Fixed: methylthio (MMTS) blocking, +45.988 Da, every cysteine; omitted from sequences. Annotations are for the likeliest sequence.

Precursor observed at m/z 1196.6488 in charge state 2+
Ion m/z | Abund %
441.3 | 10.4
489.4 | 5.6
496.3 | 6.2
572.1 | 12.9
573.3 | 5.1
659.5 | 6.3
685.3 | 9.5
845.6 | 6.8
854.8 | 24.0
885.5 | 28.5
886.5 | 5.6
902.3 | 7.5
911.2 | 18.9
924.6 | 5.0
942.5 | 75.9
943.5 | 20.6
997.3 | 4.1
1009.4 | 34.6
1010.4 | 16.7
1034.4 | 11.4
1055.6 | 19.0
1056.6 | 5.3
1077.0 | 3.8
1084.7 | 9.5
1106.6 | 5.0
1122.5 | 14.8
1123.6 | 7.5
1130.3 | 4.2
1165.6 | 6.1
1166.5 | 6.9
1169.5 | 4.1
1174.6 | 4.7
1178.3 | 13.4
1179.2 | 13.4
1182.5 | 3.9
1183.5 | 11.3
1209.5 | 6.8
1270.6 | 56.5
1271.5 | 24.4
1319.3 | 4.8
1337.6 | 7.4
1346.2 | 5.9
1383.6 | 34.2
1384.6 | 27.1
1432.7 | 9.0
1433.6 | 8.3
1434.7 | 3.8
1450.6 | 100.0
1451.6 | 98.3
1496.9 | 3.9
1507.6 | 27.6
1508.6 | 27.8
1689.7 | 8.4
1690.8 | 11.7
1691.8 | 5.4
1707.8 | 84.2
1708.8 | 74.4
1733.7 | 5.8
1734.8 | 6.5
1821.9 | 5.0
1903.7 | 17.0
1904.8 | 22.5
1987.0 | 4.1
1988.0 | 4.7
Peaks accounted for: 441.3 = b4; 489.4 = y4; 572.1 = b5; 573.3 = b5 M+1; 659.5 = y6; 685.3 = b6; 854.8 = y16^2+; 885.5 = y8; 886.5 = y8 M+1; 911.2 = y17^2+; 942.5 = y9; 943.5 = y9 M+1; 1009.4 = b9; 1010.4 = b9 M+1; 1034.4 = y19^2+; 1055.6 = y10; 1056.6 = y10 M+1; 1084.7 = y20^2+; 1122.5 = b10; 1123.6 = b10 M+1; 1165.6 = y11-H2O; 1166.5 = y11-NH3; 1183.5 = y11; 1209.5 = b11; 1270.6 = y12; 1271.5 = y12 M+1; 1337.6 = b12; 1383.6 = y13; 1384.6 = y13 M+1; 1432.7 = b13-H2O; 1450.6 = b13; 1451.6 = b13 M+1; 1496.9 = y14; 1507.6 = b14; 1508.6 = b14 M+1; 1689.7 = y16-H2O; 1690.8 = y16-NH3; 1691.8 = y16-NH3 M+1; 1707.8 = y16; 1708.8 = y16 M+1; 1733.7 = b16; 1734.8 = b16 M+1; 1903.7 = b18; 1904.8 = b18 M+1; 1987.0 = b19-H2O
Top hit: [-17.0265]-QITDMLPNILSQLGPEGLTQLK [99%]
Modifications: cyclisation to pyroglutamate on the N-terminus | Theoretical neutral mass: 2391.2719 Da | Explained intensity: 90% | Order taken from the database: Q1-I2, P7-N8, P15-E16, G17-L18, T19-K22

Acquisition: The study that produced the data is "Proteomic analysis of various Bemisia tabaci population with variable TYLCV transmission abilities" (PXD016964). Organism(s): Bemisia tabaci. Adults ground in liquid nitrogen, TCA-acetone precipitation, urea solubilisation, DTT reduction, MMTS blocking, trypsin digestion, SPE desalting; nanoLC C18 on LTQ Orbitrap Velos, top-10 DDA, triplicate injections with blanks. The sample was digested using trypsin. Spectrometer: LTQ Orbitrap Velos. Low-resolution MS/MS; allow 0.5 m/z on fragment masses.